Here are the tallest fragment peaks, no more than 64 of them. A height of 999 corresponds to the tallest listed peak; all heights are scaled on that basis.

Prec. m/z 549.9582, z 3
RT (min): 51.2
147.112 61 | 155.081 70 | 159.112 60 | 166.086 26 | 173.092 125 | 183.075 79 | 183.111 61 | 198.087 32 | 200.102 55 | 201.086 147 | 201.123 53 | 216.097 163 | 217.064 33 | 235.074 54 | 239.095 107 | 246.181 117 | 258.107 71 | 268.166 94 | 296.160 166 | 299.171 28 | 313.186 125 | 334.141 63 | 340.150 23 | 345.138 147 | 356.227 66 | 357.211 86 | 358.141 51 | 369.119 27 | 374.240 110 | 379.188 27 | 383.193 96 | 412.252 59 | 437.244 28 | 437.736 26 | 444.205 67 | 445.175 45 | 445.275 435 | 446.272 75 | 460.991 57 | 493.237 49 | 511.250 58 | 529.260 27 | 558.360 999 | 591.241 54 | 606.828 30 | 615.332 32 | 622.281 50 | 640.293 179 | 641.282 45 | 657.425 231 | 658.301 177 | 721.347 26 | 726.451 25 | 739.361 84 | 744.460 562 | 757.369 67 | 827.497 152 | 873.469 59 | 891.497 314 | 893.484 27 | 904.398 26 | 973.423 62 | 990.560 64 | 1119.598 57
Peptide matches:
  EALSQEVM(+15.99)SVIAQVK | 0.99
Molecular formula: C70H122N18O25S
Calculated mass: 1646.8549 Da
Mass error: -1.3 ppm
Matched intensity: 86%
Source protein: Alpha-protein kinase 1 (ALPK1, Q96QP1)
Protein positions: 402-416
Protein's organism: Homo sapiens
Observed mass: 1646.853 Da
Order not fixed by the main ion series: E1-A2, L3-Q5
Fragment ions: y1 = 147.112 | y2 = 246.181 | y3 = 374.240 | y4 = 445.275 | y5 = 558.360 | y6 = 657.425 | y7 = 744.460 | y8 = 891.497 | y9 = 990.560 | y10 = 1119.598 | b2 = 201.086 | b5 = 529.260 | b6 = 658.301 | b7 = 757.369 | b8 = 904.398 | y3-H2O = 356.227 | y3-NH3 = 357.211 | y7-H2O = 726.451 | y8-CH4SO = 827.497 | y8-H2O++ = 437.244 | y8-NH3++ = 437.736 | y11-H2O++ = 615.332 | b2-H2O = 183.075 | b3-H2O = 296.160 | b4-H2O = 383.193 | b5-H2O = 511.250 | b6-H2O = 640.293 | b6-NH3 = 641.282 | b7-H2O = 739.361 | b9-H2O = 973.423 | a2 = 173.092 | int(LS-H2O) = 183.111 | int(SQ-H2O) = 198.087 | int(AQ) = 200.102 | int(LS) = 201.123 | int(SQ) = 216.097 | int(M(+15.99)S-H2O) = 217.064 | int(M(+15.99)S) = 235.074 | int(QE) = 258.107 | int(AQV) = 299.171 | int(IAQ) = 313.186 | int(VM(+15.99)S) = 334.141 | int(SQE) = 345.138 | int(VIAQ) = 412.252 | int(SQEV) = 444.205

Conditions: Sample origin: Homo sapiens. Digestion enzyme: trypsin. Fragmentation was done with HCD.